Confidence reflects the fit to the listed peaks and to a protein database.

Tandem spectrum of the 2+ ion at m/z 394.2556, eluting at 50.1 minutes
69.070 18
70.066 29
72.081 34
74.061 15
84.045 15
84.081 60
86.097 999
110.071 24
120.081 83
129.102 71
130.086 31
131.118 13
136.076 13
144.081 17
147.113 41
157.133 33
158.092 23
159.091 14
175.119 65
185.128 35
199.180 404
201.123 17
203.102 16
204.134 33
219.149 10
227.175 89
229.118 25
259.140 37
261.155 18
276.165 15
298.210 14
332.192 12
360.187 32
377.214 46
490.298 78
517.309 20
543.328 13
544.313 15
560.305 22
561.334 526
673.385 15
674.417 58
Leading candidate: LIALTTR
How sure: confident
Modified residues: none; Elemental formula: C35H66N10O10; Monoisotopic mass: 786.4963 Da; Precursor mass error: +0.4 ppm; Matched intensity: 80%; Bond coverage: 6 of 6; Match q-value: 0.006; Organism: Mytilus edulis; Observed mass: 786.497 Da
Fragment assignments: 175.119 [y(1)+] | 276.165 [y(2)+] | 377.214 [y(3)+] | 490.298 [y(4)+] | 561.334 [y(5)+] | 674.417 [y(6)+] | 227.175 [b(2)+] | 298.210 [b(3)+] | 158.092 [y(1)-NH3+] | 259.140 [y(2)-NH3+] | 360.187 [y(3)-NH3+] | 543.328 [y(5)-H2O+] | 544.313 [y(5)-NH3+] | 199.180 [a(2)+] | 157.133 [IA-CO internal] | 185.128 [IA internal] | 203.102 [TT internal] | 74.061 [immonium T] | 86.097 [immonium L/I]

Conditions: Sample: Mytilus edulis. Conditions of this sample: material: digestive gland mitochondria; extract: phosphoprotein enrichment; treatment: hypoxia-reoxygenation (10 min anoxia, 15 min reoxygenation). Proteolysis: trypsin. Source instrument: Q Exactive.